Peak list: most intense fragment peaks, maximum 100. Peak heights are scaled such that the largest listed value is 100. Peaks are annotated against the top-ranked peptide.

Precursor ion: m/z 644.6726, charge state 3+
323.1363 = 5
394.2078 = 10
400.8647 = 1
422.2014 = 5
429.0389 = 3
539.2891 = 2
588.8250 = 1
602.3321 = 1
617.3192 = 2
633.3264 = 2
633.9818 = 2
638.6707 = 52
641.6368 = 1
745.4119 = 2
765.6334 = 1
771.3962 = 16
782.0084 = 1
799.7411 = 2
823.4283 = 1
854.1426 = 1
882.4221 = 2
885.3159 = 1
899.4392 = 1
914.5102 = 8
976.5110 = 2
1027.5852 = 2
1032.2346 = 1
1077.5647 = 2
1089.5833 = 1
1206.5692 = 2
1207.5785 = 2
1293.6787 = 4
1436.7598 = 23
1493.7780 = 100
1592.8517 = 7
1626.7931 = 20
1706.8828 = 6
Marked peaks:
617.3192: y5
745.4119: y6
1077.5647: y10
539.2891: y10 2+
588.8250: y11 2+
1436.7598: y13
1493.7780: y14
1592.8517: y15
1706.8828: y16
323.1363: b3-NH3
422.2014: b4-NH3
1626.7931: b16-H2O
638.6707: precursor-H2O 3+
Sequences that fit:
  QPNVGPYVGAGFKDVDIR: highly likely
PTMs: none; Calculated mass: 1930.9901 Da; Error: +3.0 ppm; Share of listed intensity explained: 77%; Backbone bonds with an ion: 8 of 17; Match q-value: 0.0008; Observed mass: 1930.996 Da; Peptide ends: one end was not made by the enzyme

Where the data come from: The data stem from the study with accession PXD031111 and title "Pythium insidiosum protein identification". The origin of the sample is Pythium sp. PV So7. Conditions of this sample: strain: Pi-S; material: cell-free culture filtrate; medium: Sabouraud dextrose broth; time: 7 days; treatment: 25 °C (ambient temperature). The proteins underwent trypsin digestion. The instrument was Bruker Daltonics micrOTOF series.